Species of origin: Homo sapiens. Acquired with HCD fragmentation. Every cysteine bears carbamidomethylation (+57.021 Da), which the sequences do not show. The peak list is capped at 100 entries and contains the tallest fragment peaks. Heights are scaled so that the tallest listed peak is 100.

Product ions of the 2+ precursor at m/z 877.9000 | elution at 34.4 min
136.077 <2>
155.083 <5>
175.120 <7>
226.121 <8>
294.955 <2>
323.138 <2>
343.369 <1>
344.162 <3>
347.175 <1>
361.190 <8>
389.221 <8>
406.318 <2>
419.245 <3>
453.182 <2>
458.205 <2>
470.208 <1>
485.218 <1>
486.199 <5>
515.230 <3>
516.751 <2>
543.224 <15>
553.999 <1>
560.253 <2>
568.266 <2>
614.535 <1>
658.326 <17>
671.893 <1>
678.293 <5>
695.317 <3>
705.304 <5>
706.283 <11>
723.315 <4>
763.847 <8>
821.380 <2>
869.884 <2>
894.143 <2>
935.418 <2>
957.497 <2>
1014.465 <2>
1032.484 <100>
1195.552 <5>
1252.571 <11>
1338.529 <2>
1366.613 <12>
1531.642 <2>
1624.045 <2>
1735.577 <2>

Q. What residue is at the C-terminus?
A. R, that is, arginine.

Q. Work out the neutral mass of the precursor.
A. By the relation M = (m/z − 1.00728) × 2, M is 1753.785 Da.

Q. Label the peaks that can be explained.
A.
mz,ion
175.120,y1 +R
389.221,y3 +VD
658.326,y6 +PGD
821.380,y7 +Y
935.418,y9 +GG
1032.484,y10 +P
516.751,y10(2+)
1195.552,y11 +Y
1252.571,y12 +G
1366.613,y13 +N
155.083,b2 +GP
226.121,b3 +A
560.253,b6 +YNG
723.315,b7 +Y
1014.465,y10-H2O
485.218,b5-H2O
486.199,b5-NH3
543.224,b6-NH3
705.304,b7-H2O
706.283,b7-NH3
695.317,a7
136.077,immonium Y

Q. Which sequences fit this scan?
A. GPAYNGYPGGYPGDVDR (confident)